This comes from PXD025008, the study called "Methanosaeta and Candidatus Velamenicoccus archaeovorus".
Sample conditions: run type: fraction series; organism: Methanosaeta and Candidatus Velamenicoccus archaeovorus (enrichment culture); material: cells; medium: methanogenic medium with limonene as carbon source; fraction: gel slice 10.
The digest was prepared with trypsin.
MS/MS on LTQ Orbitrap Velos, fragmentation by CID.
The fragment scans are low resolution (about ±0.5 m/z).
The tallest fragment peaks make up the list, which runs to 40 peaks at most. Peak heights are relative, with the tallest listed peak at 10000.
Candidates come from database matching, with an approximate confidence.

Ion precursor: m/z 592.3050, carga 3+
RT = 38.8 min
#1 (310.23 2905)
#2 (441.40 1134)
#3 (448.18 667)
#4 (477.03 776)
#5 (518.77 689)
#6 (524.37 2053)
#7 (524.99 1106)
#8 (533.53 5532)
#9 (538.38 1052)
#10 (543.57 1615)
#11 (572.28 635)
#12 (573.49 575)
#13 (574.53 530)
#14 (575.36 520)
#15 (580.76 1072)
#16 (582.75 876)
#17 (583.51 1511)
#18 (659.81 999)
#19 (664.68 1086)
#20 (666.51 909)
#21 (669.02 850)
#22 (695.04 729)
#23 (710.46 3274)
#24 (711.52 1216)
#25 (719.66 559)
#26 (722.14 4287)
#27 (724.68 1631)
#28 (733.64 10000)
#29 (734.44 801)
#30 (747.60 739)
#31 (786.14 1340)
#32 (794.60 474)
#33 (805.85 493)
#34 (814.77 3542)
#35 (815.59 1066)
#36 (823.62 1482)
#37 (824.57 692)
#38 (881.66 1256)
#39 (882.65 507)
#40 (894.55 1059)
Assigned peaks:
y2	310.23
y4	538.38
y5	666.51
y6	794.60
y7	881.66
y7++	441.40
y8++	477.03
y9++	533.53
y11++	664.68
y12++	722.14
y13++	786.14
y14++	814.77
b6	710.46
b7	823.62
b8	894.55
b12++	669.02
b13++	733.64
b13-H2O++	724.68
y9-H2O++ or y13+++	524.37
b6 M+1	711.52
b7 M+1	824.57
y7 M+1	882.65
Candidate sequences:
1. FGKDFDLASQKVEYK	0.99
Molecular formula: C82H123N19O25 | Calculated mass: 1773.8938 Da | Precursor mass error: -0.3 ppm | Explained intensity: 76% | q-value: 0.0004 | Residues the ladder does not order: F5-D6, Y14-K15